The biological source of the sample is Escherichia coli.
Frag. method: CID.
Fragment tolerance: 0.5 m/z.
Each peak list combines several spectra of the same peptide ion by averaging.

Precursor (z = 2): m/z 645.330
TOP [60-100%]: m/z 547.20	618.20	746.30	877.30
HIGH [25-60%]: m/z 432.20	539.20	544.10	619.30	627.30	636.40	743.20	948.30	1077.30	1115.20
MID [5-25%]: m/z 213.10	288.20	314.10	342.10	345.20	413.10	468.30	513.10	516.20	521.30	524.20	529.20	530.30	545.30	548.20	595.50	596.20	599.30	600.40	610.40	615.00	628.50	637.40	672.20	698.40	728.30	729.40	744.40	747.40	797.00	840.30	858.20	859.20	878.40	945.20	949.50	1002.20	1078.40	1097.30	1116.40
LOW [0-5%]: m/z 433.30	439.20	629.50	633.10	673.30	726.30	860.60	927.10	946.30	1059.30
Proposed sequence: VLEAMQADSGIR - 0.99
Mods: none
Theoretical neutral mass: 1288.6445 Da
Bond coverage: 9 of 11
Protein: Glycerol kinase (glpK, P0A6F3)
Residues whose order the peaks leave open: V1-L2, I11-R12
Labelled peaks: b2 at 213.10 | y2 at 288.20 | a3 at 314.10 | b3 at 342.10 | y3 at 345.20 | b4 at 413.10 | y4 at 432.20 | y4 M+1 at 433.30 | y8++ at 439.20 | a5 at 516.20 | y5-H2O at 529.20 | y10-H2O++ at 530.30 | y10++ at 539.20 | b5 at 544.10 | y5 at 547.20 | y5 M+1 at 548.20 | y6 at 618.20 | y6 M+1 at 619.30 | prec-H2O++ at 636.40 | b6 at 672.20 | b6 M+1 at 673.30 | b7-NH3 at 726.30 | y7-H2O at 728.30 | b7 at 743.20 | y7 at 746.30 | y7 M+1 at 747.40 | b8-H2O at 840.30 | b8 at 858.20 | y8 at 877.30 | y8 M+1 at 878.40 | b9 at 945.20 | b9 M+1 at 946.30 | y9 at 948.30 | b10 at 1002.20 | y10-H2O at 1059.30 | y10 at 1077.30 | y10 M+1 at 1078.40 | b11-H2O at 1097.30